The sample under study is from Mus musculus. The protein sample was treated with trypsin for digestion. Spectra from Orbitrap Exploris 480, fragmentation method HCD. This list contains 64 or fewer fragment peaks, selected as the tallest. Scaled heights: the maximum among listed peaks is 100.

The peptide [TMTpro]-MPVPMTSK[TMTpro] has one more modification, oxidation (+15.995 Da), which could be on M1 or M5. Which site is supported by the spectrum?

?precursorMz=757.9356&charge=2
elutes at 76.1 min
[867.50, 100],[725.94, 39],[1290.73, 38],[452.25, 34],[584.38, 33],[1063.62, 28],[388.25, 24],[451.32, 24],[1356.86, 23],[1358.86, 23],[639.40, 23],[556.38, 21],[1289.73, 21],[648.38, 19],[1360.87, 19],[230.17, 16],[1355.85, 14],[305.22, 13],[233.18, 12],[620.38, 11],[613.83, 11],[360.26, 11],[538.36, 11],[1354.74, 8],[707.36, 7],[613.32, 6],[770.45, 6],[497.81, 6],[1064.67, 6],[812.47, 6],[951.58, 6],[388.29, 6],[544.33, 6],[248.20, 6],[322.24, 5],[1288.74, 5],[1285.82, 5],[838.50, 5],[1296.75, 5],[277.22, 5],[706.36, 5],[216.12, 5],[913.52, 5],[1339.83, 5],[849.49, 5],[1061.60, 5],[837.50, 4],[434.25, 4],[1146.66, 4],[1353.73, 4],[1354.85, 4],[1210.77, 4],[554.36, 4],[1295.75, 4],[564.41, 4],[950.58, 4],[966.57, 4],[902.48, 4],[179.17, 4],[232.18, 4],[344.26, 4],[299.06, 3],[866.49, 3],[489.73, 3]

M1 is the modified position, so the peptide reads [TMTpro]-M[Oxidation]PVPMTSK[TMTpro]. The ion evidence from b1 at 452.25, y5 at 867.50 and y7 at 1063.62 matches a modified M1 and not a modification on M5.

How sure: 0.99
What each peak is:
- 451.32: y1
- 538.36: y2
- 639.40: y3
- 770.45: y4
- 867.50: y5
- 434.25: y5++
- 966.57: y6
- 1063.62: y7
- 452.25: b1
- 648.38: b3
- 849.49: y5-H2O
- 584.38: b3-CH4SO
- 812.47: b5-CH4SO
- 913.52: b6-CH4SO
- 620.38: a3
- 725.94: p-CH4SO++
- 305.22: tag ion